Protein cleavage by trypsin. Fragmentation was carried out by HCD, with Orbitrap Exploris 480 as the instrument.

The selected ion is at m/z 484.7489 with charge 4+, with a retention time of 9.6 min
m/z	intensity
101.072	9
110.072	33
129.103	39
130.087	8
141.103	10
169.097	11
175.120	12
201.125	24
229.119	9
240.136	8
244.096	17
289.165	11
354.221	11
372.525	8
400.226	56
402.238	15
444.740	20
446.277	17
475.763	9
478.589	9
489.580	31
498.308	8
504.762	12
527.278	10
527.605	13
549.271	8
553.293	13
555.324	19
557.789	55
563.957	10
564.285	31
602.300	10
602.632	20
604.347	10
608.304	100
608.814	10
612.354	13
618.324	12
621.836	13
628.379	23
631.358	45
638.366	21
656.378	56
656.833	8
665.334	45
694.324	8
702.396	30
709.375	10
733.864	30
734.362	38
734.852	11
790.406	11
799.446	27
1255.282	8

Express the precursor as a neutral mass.
Mass (neutral) 1934.966 Da, computed as (m/z − 1.00728) × 4.

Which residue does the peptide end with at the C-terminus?
Arginine, written R.

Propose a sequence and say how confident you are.
LDQLHNTPENRVTEGGR (prob. 99%)

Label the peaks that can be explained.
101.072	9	imm(Q)
110.072	33	imm(H)
129.103	39	none
130.087	8	none
141.103	10	none
169.097	11	none
175.120	12	y1
201.125	24	a2
229.119	9	b2
240.136	8	none
244.096	17	int. EGG
289.165	11	y3
354.221	11	none
372.525	8	none
400.226	56	none
402.238	15	none
444.740	20	y8(2+)
446.277	17	none
475.763	9	none
478.589	9	none
489.580	31	y13(3+)
498.308	8	none
504.762	12	none
527.278	10	y14(3+)
527.605	13	none
549.271	8	y10-17(2+)
553.293	13	none
555.324	19	none
557.789	55	y10(2+)
563.957	10	none
564.285	31	none
602.300	10	none
602.632	20	none
604.347	10	none
608.304	100	y11(2+)
608.814	10	none
612.354	13	none
618.324	12	y6
621.836	13	none
628.379	23	none
631.358	45	none
638.366	21	none
656.378	56	none
656.833	8	none
665.334	45	y12(2+)
694.324	8	none
702.396	30	none
709.375	10	b12(2+)
733.864	30	y13(2+)
734.362	38	y13(2+) iso1
734.852	11	none
790.406	11	y14(2+)
799.446	27	none
1255.282	8	none

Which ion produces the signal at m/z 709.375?
The signal at m/z 709.375 is annotated b12(2+): the first 12 residues (LDQLHNTPENRV), charge 2+.

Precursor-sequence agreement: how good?
m/z (calc) = 484.7462; error = +5.5 ppm.

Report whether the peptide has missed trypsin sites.
1, located after R11.